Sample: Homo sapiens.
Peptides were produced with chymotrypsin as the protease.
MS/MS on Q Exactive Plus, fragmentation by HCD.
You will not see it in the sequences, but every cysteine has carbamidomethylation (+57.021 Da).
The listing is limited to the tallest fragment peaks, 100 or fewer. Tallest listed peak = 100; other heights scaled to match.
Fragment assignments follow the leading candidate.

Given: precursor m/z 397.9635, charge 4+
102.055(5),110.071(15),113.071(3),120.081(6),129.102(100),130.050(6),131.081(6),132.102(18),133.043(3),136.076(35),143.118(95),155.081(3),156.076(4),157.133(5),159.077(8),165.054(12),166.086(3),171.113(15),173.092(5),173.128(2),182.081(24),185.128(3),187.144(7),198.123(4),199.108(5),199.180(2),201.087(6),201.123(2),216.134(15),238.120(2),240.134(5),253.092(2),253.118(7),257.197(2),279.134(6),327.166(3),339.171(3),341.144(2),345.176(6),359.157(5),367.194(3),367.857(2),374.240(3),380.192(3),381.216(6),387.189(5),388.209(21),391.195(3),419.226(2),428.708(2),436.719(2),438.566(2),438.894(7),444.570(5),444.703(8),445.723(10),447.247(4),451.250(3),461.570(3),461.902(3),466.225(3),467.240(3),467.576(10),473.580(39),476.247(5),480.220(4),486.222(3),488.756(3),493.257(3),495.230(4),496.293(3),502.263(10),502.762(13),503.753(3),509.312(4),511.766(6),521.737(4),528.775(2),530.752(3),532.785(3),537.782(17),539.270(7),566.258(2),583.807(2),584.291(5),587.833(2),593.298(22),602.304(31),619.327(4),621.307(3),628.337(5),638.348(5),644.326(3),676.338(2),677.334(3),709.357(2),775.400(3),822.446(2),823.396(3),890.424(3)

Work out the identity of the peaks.
- y1, 182.081
- y2, 253.118
- y3, 381.216
- y4, 509.312
- y5, 638.348
- y6^2, 388.209
- y7^2, 445.723
- y8^2, 502.263
- y9^2, 537.782
- y10^2, 602.304
- y11^3, 444.570
- y12^3, 473.580
- b2, 171.113
- b9^2, 476.247
- y7-H2O^2, 436.719
- y8-H2O^2, 493.257
- y9-H2O^2, 528.775
- y10-H2O^2, 593.298
- b3-H2O, 240.134
- b9-H2O^2, 467.240
- a2, 143.118
- internal AI-CO, 157.133
- internal EA-CO, 173.092
- internal LS-CO, 173.128
- internal AI, 185.128
- internal SK-H2O, 198.123
- internal EA, 201.087
- internal LS, 201.123
- internal SK, 216.134
- internal DH, 253.092
- internal KK, 257.197
- internal SKE-H2O, 327.166
- internal SKE, 345.176
- E immonium, 102.055
- H immonium, 110.071
- Y immonium, 136.076
- y8^2+i, 502.762

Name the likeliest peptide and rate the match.
GLSKEAIDHEKKAY
Est. probability: 99%

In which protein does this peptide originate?
Ribosomal protein S6 kinase alpha-1 (RPS6KA1, Q15418), residues 207 to 220.

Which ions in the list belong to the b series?
b2 and b9.

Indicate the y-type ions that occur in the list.
y1, y2, y3, y4, y5, y6, y7, y8, y9, y10, y11 and y12.

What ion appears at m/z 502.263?
That's y8^2 at m/z 502.263, in other words the last 8 residues (IDHEKKAY), charge 2+.